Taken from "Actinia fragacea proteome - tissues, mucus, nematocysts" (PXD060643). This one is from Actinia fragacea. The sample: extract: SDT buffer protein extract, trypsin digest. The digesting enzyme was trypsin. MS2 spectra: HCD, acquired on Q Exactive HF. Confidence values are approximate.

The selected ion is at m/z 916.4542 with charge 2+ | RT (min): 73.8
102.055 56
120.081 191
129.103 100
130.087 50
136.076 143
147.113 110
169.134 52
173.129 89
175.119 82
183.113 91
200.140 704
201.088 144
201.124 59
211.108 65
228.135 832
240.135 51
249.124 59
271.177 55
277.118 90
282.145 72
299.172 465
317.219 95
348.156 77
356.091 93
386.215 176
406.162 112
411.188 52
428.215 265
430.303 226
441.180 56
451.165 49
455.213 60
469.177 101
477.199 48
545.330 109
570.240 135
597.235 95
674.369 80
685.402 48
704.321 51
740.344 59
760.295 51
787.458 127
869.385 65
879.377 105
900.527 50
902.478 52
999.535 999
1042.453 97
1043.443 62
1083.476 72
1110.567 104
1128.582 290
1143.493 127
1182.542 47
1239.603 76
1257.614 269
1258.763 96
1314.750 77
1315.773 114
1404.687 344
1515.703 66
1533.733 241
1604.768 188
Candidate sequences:
* NLAEFEEPDLEDLGIK (near certain)
PTMs: none
Molecular formula: C81H126N18O30
Calculated monoisotopic mass: 1830.8887 Da
Mass error: +2.8 ppm
Bonds covered: 13 of 15
Protein: receptor protein-tyrosine kinase (LOC116296531, A0A6P8HVI3)
What each peak is:
102.055 56 immonium E
120.081 191 immonium F
129.103 100 y1-H2O
130.087 50 y1-NH3
136.076 143 unassigned
147.113 110 y1
169.134 52 unassigned
173.129 89 unassigned
175.119 82 unassigned
183.113 91 unassigned
200.140 704 a2
201.088 144 int. AE
201.124 59 unassigned
211.108 65 b2-NH3
228.135 832 b2
240.135 51 unassigned
249.124 59 int. EF-CO
271.177 55 a3
277.118 90 int. EF
282.145 72 b3-NH3
299.172 465 b3
317.219 95 y3
348.156 77 int. AEF
356.091 93 unassigned
386.215 176 unassigned
406.162 112 int. EFE
411.188 52 b4-NH3
428.215 265 b4
430.303 226 y4
441.180 56 unassigned
451.165 49 unassigned
455.213 60 int. EPDL
469.177 101 unassigned
477.199 48 int. AEFE
545.330 109 y5
570.240 135 int. PDLED
597.235 95 unassigned
674.369 80 y6
685.402 48 unassigned
704.321 51 b6
740.344 59 unassigned
760.295 51 unassigned
787.458 127 y7
869.385 65 unassigned
879.377 105 unassigned
900.527 50 unassigned
902.478 52 y8
999.535 999 y9
1042.453 97 unassigned
1043.443 62 unassigned
1083.476 72 unassigned
1110.567 104 y10-H2O
1128.582 290 y10
1143.493 127 unassigned
1182.542 47 unassigned
1239.603 76 y11-H2O
1257.614 269 y11
1258.763 96 unassigned
1314.750 77 unassigned
1315.773 114 unassigned
1404.687 344 y12
1515.703 66 unassigned
1533.733 241 y13
1604.768 188 y14